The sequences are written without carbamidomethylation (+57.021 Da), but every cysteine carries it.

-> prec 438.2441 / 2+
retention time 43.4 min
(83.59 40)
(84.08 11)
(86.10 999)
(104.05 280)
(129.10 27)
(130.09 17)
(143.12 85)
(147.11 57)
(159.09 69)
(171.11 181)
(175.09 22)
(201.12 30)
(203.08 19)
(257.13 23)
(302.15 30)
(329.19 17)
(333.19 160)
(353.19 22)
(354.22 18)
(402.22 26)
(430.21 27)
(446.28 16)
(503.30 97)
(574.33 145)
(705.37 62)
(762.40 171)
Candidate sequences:
1. LGMAGLWK, probability 99%
Modified residues: none
Matched intensity: 95%
Bonds covered: 7 of 7
Protein match: Phosphate carrier protein, mitochondrial (PSYICH_LOCUS10492, A0A9P0CVK1)
Taxon: Psylliodes chrysocephalus
Precursor neutral mass: 874.474 Da
Order not fixed by the main ion series: none
Assignments:
- 84.08: K-17 immonium
- 86.10: L/I immonium
- 104.05: M immonium
- 129.10: y1-18
- 130.09: y1-17
- 143.12: a2
- 147.11: y1
- 159.09: W immonium
- 171.11: b2
- 175.09: internal MA-28
- 203.08: internal MA
- 302.15: b3
- 333.19: y2
- 353.19: y6^2
- 402.22: a5
- 430.21: b5
- 446.28: y3
- 503.30: y4
- 574.33: y5
- 705.37: y6
- 762.40: y7

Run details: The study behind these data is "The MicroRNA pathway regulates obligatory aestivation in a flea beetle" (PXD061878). Sample: Psylliodes chrysocephalus. Recorded for this sample: material: whole body, adult females (pool of 4). Protease for the digest: trypsin. Mass spectrometer Q Exactive, fragmentation HCD.